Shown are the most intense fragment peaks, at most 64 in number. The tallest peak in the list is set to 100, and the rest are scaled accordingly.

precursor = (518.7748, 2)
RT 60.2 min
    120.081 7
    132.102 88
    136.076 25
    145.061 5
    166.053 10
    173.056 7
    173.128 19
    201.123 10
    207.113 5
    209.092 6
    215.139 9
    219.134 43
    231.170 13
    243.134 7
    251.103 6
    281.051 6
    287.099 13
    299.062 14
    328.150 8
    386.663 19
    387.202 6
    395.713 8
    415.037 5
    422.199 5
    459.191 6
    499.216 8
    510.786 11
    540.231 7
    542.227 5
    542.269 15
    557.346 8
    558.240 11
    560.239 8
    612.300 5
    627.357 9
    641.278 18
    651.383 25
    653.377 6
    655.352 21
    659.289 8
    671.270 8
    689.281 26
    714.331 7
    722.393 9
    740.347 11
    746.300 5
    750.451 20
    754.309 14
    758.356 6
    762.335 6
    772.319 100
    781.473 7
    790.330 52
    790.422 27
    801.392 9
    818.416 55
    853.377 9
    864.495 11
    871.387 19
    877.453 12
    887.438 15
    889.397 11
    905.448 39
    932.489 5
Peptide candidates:
1. DGNVRLYSI	secure
Elemental formula: C45H73N13O15 | Bond coverage: 7 of 8 | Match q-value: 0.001 | Taxon: Homo sapiens | Precursor neutral mass: 1035.535 Da | Residues the ladder does not order: D1-G2
Peak assignments:
132.102 y1
219.134 y2
651.383 y5
750.451 y6
864.495 y7
173.056 b2
287.099 b3
542.269 b5
655.352 b6
818.416 b7
905.448 b8
201.123 y2-H2O
801.392 b7-NH3
887.438 b8-H2O
145.061 a2
627.357 a6
790.422 a7
877.453 a8
251.103 internal-YS
136.076 imm Y

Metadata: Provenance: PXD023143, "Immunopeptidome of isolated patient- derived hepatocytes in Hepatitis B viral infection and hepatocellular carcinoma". In terms of species, the sample is from Homo sapiens. Conditions of this sample: extract: HLA-I bound peptides (immunoprecipitation). No protease step here; the peptides were measured undigested. Instrument: Orbitrap Fusion Lumos, HCD.